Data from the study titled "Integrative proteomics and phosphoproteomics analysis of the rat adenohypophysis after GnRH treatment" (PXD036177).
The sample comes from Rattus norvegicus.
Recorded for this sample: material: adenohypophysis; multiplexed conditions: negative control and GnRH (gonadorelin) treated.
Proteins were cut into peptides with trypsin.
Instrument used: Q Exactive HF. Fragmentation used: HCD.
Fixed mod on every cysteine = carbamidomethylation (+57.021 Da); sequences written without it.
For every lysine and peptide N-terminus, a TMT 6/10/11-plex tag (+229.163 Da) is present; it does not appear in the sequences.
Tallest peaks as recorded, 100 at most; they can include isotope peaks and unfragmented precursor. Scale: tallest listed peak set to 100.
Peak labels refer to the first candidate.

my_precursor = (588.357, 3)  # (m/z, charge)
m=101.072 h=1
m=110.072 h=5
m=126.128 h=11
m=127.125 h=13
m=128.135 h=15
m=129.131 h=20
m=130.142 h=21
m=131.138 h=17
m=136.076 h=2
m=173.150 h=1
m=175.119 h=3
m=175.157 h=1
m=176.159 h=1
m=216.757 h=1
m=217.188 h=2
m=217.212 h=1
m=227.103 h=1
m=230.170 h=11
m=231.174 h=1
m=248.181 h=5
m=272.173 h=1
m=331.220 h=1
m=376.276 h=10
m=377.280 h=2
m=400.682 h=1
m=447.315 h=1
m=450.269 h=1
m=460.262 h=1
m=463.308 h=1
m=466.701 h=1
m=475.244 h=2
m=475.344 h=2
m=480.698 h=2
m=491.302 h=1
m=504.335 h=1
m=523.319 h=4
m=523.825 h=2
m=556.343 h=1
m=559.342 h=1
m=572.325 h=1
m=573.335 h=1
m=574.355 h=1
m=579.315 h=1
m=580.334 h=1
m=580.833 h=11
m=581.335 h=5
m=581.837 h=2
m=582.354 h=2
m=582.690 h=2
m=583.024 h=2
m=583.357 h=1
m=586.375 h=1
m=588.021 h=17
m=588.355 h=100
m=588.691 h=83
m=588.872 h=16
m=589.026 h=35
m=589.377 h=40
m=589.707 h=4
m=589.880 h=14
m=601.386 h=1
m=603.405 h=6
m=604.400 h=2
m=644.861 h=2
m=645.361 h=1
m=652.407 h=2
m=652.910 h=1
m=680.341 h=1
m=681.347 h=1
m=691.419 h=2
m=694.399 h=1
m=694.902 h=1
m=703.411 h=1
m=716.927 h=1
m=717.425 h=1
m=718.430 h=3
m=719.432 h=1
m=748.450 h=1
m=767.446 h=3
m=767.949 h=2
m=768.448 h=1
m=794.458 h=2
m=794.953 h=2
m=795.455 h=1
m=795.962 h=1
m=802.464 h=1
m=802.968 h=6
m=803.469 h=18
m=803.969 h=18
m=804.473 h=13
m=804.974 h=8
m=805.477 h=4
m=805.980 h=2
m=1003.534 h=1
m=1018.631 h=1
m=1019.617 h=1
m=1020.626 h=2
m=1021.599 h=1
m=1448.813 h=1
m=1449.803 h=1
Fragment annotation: y1 +K (376.276), y2 +V (475.344), y3 +Q (603.405), y4 +D (718.430), y7++ +LKD (652.407), y8++ +E (716.927), b1 +T (331.220), b2 +E (460.262), b5++ +LKD (523.319), b6++ +D (580.833), b7++ +Q (644.861), b8++ +V (694.399), y3-NH3 (586.375), b6-NH3++ (572.325), precursor-H2O+++ (582.354), precursor+++ (588.355), immonium Q (101.072), whole tag (230.170), tag reporter (126.128), tag reporter (127.125), tag reporter (128.135), tag reporter (129.131), tag reporter (130.142), tag reporter (131.138), whole tag isotope (231.174), y1 isotope (377.280), b5++ isotope (523.825), b6++ isotope (581.335), b6++ 2nd isotope (581.837), precursor-H2O+++ isotope (582.690), precursor-H2O+++ 2nd isotope (583.024), precursor-H2O+++ 3rd isotope (583.357), precursor+++ isotope (588.691), precursor+++ 2nd isotope (589.026), b7++ isotope (645.361), y7++ isotope (652.910), b8++ isotope (694.902), y8++ isotope (717.425), y4 isotope (719.432)
Sequence: TELKDDQVK (0.99)
Modifications: only the fixed ones; Molecular formula: C69[13C]12H138N15[15N]3O24; Calculated mass: 1762.0445 Da; Bond coverage: 6 of 8; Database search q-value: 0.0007; From protein: Hexokinase-1 (Hk1, P05708); Residues: 12-20; Species: Rattus norvegicus; Precursor neutral mass: 1762.049 Da; Termini: one end was not made by the enzyme; Stretches of unproven order: L3-D5